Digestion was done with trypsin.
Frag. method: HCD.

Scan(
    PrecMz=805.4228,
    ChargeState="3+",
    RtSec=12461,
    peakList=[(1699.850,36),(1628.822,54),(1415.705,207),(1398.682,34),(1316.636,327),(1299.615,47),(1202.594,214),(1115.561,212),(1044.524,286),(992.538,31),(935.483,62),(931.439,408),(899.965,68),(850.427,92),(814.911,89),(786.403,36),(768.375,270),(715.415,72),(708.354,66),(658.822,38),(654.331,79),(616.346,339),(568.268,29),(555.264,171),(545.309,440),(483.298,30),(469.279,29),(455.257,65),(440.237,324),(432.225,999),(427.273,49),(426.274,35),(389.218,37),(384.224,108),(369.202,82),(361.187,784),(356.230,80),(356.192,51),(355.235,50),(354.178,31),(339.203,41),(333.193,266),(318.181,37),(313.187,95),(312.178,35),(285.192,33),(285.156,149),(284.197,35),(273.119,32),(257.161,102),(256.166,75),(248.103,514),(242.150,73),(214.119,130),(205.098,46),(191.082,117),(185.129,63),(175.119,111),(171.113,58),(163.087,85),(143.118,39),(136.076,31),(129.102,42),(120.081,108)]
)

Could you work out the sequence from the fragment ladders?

Precursor record: m/z 805.4228 | charge 3+ | neutral mass 2413.247 Da.

y series, C-terminal residue first, counted from water plus a proton (19.018):
y1 175.119: +156.101 = R
y2 312.178: +137.059 = H
y3 369.202: +57.024 = G
y4 440.237: +71.035 = A
y5 555.264: +115.027 = D
y6 654.331: +99.067 = V
y7 768.375: +114.044 = N
y8 931.439: +163.064 = Y
y9 1044.524: +113.085 = L/I
y10 1115.561: +71.037 = A
y11 1202.594: +87.033 = S
y12 1316.636: +114.042 = N
y13 1415.705: +99.069 = V
y? 1628.822: +213.117 = possibly G + R, or N + V (order not shown)
y? 1699.850: +71.028 = A
Going from the last y ion to the whole peptide (MH+): 714.40 = a stretch of undetermined residues

The b series is read from the N-terminus and starts from a proton (1.007):
b1 191.082: +190.075 = F with the terminal +43.01
b2 248.103: +57.021 = G
b3 361.187: +113.084 = L/I
b4 432.225: +71.038 = A
b5 545.309: +113.084 = L/I
b6 616.346: +71.037 = A
b7 715.415: +99.069 = V

Sequence with mass gaps: (carb)-FGLALAVA(213.117 Da)VNSALYNVDAGHR. L stands for leucine or isoleucine, which have the same mass.

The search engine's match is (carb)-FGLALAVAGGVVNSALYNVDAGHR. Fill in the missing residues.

- GGV: calculated 213.111, observed 213.117
Its calculated mass is 2413.250 Da, and the precursor gives 2413.247.

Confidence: firm
Marked peaks:
- immonium F, 120.081
- immonium Y, 136.076
- internal GL-CO, 143.118
- a(1), 163.087
- internal GL, 171.113
- y(1), 175.119
- internal LA, 185.129
- b(1), 191.082
- internal VN, 214.119
- internal GLA, 242.150
- b(2), 248.103
- internal ALA, 256.166
- internal NSA, 273.119
- internal LAV, 284.197
- internal VAGG, 285.156
- y(2), 312.178
- internal VVN, 313.187
- a(3), 333.193
- internal GLAL, 355.235
- b(3), 361.187
- y(3), 369.202
- b(4), 432.225
- y(4), 440.237
- b(5), 545.309
- y(5), 555.264
- b(6), 616.346
- y(6), 654.331
- y(12) 2+, 658.822
- y(13) 2+, 708.354
- b(7), 715.415
- y(7), 768.375
- y(15) 2+, 786.403
- y(16) 2+, 814.911
- y(17) 2+, 850.427
- y(18) 2+, 899.965
- y(8), 931.439
- y(19) 2+, 935.483
- y(9), 1044.524
- y(10), 1115.561
- y(11), 1202.594
- y(12)-NH3, 1299.615
- y(12), 1316.636
- y(13)-NH3, 1398.682
- y(13), 1415.705
- y(16), 1628.822
- y(17), 1699.850